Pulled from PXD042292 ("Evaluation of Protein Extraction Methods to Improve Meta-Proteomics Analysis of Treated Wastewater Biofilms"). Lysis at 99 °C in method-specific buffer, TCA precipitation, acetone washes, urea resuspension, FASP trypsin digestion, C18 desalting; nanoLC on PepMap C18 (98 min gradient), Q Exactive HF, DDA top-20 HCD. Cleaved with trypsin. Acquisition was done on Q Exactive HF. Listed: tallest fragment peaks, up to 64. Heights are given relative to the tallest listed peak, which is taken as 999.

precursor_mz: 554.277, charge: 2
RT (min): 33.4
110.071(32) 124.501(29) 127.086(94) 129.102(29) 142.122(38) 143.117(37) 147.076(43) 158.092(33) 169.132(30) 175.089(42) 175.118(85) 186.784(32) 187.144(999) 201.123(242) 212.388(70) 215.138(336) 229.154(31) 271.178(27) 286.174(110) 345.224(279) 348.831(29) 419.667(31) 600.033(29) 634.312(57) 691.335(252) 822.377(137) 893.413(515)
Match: TIAMGSSDGLR (99%)
PTMs: none
Elemental formula: C44H78N14O17S
Matched intensity: 77%
Source protein: ATP synthase subunit beta (atpD, P0ABB6)
Protein positions: 54-64
Taxon: Escherichia coli
Neutral mass: 1106.539 Da
Order not shown by the fragments: T1-I2, S6-D8, G9-L10
Interpreted peaks: y(1) +R at 175.118; y(3) +GL at 345.224; y(6) +SSD at 634.312; y(7) +G at 691.335; y(8) +M at 822.377; y(9) +A at 893.413; b(2) +TI at 215.138; b(3) +A at 286.174; y(1)-NH3 at 158.092; y(2)-NH3 at 271.178; a(2) at 187.144